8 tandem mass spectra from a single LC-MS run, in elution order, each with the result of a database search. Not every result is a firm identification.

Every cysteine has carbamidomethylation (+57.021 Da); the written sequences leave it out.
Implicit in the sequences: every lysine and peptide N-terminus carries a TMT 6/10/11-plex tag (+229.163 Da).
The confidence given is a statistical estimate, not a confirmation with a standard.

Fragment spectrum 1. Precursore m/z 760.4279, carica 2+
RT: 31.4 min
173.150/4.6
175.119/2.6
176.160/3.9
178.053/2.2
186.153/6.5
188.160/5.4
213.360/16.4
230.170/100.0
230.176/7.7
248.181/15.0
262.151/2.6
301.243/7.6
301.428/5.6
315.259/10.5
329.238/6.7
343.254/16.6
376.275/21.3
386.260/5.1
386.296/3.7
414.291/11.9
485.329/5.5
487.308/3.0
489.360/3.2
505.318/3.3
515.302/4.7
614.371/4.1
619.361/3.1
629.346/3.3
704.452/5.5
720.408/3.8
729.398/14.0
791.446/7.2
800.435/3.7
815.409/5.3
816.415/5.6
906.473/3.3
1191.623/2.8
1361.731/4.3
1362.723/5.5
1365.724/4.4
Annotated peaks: cleaved tag = 230.170, a1+ = 315.259, b1+ = 343.254, y1+ = 376.275, a2+ = 386.296, b2+ = 414.291, b3+ = 485.329, y2-H2O+ = 487.308, y2+ = 505.318, b4+ = 614.371, y3+ = 619.361, y4+ = 720.408, b5+ = 729.398, y5+ = 791.446, b6+ = 800.435, y6+ = 906.473
Call: LAAEDATNEK
Confidence: strong
Probably mixed in: VGENADSQIK [z=2] - b2+ = 386.260, y2+ = 489.360, b3+ = 515.302, b4+ = 629.346, y4+ = 704.452, b6+ = 815.409

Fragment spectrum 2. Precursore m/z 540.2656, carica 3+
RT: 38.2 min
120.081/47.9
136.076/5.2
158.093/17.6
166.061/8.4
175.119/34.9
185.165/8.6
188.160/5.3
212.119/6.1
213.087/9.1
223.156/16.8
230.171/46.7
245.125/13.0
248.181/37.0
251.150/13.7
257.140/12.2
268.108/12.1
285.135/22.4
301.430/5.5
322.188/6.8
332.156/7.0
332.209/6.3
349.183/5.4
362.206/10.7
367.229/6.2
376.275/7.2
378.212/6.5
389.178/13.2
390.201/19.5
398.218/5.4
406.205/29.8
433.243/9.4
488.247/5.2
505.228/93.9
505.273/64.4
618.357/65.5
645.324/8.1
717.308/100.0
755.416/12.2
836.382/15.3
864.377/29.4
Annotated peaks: F immonium = 120.081, y1-NH3+ = 158.093, y1+ = 175.119, int DP = 213.087, int HL-CO = 223.156, cleaved tag = 230.171, y2-NH3+ = 245.125, int HL = 251.150, int FH-CO = 257.140, int FH = 285.135, y3-NH3+ = 332.156, y3+ = 349.183, a1+ = 362.206, y7++ = 378.212, y4-NH3+ = 389.178, b1+ = 390.201, int FHL = 398.218, y4+ = 406.205, y5-NH3+ = 488.247, b2+ = 505.228, y5+ = 505.273, y6+ = 618.357, b4+ = 717.308, y7+ = 755.416, a5+ = 836.382, b5+ = 864.377
Call: CDPDFHLVGSSR
Confidence: very strong

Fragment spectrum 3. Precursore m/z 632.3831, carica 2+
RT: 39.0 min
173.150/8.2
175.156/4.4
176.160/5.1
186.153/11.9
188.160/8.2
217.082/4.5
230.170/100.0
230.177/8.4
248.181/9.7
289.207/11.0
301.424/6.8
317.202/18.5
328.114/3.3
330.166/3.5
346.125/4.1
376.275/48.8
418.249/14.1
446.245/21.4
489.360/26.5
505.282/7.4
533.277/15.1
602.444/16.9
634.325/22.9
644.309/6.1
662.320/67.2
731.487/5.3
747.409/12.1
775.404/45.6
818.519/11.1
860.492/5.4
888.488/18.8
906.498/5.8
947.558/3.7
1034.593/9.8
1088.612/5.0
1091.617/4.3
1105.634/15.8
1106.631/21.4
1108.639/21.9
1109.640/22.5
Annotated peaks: int ES = 217.082, cleaved tag = 230.170, a1+ = 289.207, b1+ = 317.202, int ESE-H2O = 328.114, int SEL = 330.166, int ESE = 346.125, y1+ = 376.275, a2+ = 418.249, b2+ = 446.245, y2+ = 489.360, a3+ = 505.282, b3+ = 533.277, y3+ = 602.444, a4+ = 634.325, b4-H2O+ = 644.309, b4+ = 662.320, y4+ = 731.487, a5+ = 747.409, b5+ = 775.404, y5+ = 818.519, a6+ = 860.492, b6+ = 888.488, y6+ = 947.558
Call: SESELLK
Confidence: weak
Also possible: SESEILK (weak); SESEIIK (very weak)
The sequence fits with Ile and with Leu.

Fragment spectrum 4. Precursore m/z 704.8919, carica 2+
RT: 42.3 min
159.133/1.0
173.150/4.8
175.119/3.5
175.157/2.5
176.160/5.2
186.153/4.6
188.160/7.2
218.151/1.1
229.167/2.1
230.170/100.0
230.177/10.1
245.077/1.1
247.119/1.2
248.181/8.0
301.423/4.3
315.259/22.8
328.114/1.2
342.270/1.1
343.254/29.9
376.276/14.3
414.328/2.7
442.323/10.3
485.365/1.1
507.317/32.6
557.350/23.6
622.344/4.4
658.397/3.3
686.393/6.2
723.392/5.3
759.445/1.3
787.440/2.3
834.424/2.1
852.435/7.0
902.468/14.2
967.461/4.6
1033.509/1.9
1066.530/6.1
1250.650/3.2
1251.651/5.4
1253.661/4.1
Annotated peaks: cleaved tag = 230.170, int DE = 245.077, a1+ = 315.259, b1+ = 343.254, y1+ = 376.276, a2+ = 414.328, b2+ = 442.323, y2+ = 507.317, b3+ = 557.350, y3+ = 622.344, a4+ = 658.397, b4+ = 686.393, y4+ = 723.392, a5+ = 759.445, b5+ = 787.440, y5-H2O+ = 834.424, y5+ = 852.435, b6+ = 902.468, y6+ = 967.461, b7+ = 1033.509, y7+ = 1066.530
Call: IVDETDMK
Confidence: very strong

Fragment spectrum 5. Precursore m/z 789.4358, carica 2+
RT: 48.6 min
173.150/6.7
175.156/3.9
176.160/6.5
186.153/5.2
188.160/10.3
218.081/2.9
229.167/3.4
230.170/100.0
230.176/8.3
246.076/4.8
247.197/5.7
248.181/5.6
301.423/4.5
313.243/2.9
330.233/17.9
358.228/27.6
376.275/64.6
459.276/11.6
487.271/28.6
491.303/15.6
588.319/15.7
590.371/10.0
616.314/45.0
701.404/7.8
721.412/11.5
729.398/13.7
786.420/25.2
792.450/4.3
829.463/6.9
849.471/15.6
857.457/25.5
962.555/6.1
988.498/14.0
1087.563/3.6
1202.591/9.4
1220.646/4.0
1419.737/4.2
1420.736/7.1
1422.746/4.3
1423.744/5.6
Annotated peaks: cleaved tag = 230.170, a1+ = 330.233, b1+ = 358.228, y1+ = 376.275, a2+ = 459.276, b2+ = 487.271, y2+ = 491.303, a3+ = 588.319, y3+ = 590.371, b3+ = 616.314, a4+ = 701.404, y4+ = 721.412, b4+ = 729.398, b5+ = 786.420, y5+ = 792.450, a6+ = 829.463, y6+ = 849.471, b6+ = 857.457, y7+ = 962.555, b7+ = 988.498, b8+ = 1087.563, b9+ = 1202.591, y9+ = 1220.646
Call: QEELGAMVDK
Confidence: very strong

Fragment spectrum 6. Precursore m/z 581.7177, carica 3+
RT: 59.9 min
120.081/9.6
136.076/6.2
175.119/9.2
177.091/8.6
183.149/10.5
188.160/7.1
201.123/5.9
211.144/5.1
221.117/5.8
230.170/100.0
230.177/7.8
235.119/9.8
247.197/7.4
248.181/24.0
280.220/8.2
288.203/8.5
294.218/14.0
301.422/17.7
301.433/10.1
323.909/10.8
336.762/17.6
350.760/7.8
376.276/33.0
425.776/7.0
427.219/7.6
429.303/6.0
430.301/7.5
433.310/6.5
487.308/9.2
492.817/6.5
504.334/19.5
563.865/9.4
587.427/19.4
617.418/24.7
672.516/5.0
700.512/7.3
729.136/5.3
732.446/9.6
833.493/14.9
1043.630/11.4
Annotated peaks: cleaved tag = 230.170, b1++ = 294.218, b2++ = 350.760, y1+ = 376.276, int PLTD = 427.219, y2-NH3+ = 487.308, y2+ = 504.334, b6++ = 563.865, b1+ = 587.427, y3+ = 617.418, a2+ = 672.516, b2+ = 700.512, y4+ = 732.446, y5+ = 833.493, y7+ = 1043.630
Call: KLPLTDLQK
Confidence: very strong

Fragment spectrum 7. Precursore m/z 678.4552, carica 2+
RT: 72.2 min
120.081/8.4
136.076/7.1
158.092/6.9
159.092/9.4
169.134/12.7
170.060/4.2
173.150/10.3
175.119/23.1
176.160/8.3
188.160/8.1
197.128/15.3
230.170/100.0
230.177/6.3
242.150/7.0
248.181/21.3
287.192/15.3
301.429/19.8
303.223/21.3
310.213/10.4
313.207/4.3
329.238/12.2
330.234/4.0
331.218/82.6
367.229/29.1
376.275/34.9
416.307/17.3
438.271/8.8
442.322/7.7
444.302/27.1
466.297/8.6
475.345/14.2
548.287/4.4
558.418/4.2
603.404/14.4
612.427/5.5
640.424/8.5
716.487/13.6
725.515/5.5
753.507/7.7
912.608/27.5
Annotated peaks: int PV-CO = 169.134, int PV = 197.128, cleaved tag = 230.170, int LQ = 242.150, a1+ = 303.223, int IPV = 310.213, b1+ = 331.218, y1+ = 376.275, a2+ = 416.307, int PVLQ = 438.271, b2+ = 444.302, y2+ = 475.345, y3+ = 603.404, a4+ = 612.427, b4+ = 640.424, y4+ = 716.487, a5+ = 725.515, b5+ = 753.507, y6+ = 912.608
Call: TIPVLQVK
Confidence: very strong

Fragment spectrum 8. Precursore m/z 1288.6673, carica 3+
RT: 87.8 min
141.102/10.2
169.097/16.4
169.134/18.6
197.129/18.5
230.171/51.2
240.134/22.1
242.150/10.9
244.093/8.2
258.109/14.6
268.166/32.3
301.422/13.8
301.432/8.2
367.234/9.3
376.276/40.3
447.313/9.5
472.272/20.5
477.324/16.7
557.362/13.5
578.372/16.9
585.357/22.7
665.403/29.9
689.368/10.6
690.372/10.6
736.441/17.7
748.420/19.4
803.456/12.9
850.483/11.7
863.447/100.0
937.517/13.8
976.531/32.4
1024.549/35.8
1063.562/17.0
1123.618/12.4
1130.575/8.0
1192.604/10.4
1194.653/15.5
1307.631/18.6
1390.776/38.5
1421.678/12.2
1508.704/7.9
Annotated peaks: int PA-CO = 141.102, int PA = 169.097, int PV-CO = 169.134, int PV = 197.129, cleaved tag = 230.171, int PAA = 240.134, int LQ = 242.150, int DQ = 244.093, int QE = 258.109, int APV = 268.166, int PVAV = 367.234, y1+ = 376.276, b3+ = 472.272, y2+ = 477.324, a4+ = 557.362, y3+ = 578.372, b4+ = 585.357, y4+ = 665.403, y5+ = 736.441, b5+ = 748.420, y6+ = 850.483, b6+ = 863.447, y7+ = 937.517, b7+ = 976.531, y8+ = 1024.549, b8+ = 1063.562, y9+ = 1123.618, b9+ = 1192.604, y10+ = 1194.653, b10+ = 1307.631, y12+ = 1390.776, b11+ = 1421.678, b12+ = 1508.704
Call: AGNLYDISEDNSLQELDQPAAPVAVSSNASTTK
Confidence: strong

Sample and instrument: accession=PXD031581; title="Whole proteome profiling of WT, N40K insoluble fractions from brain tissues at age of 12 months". The sample analysed here came from Mus musculus. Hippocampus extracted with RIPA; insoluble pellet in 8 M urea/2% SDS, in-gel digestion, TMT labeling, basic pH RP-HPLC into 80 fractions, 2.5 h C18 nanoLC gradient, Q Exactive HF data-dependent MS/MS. The sample: run type: fraction series; material: hippocampus; time: 12 months of age; extract: RIPA-insoluble fraction (8 M urea, 2% SDS); tmt mix: wild type and N40K transgenic; fraction: 33. The peptides result from digestion with trypsin. Precursors were fragmented using HCD; instrument: Q Exactive HF.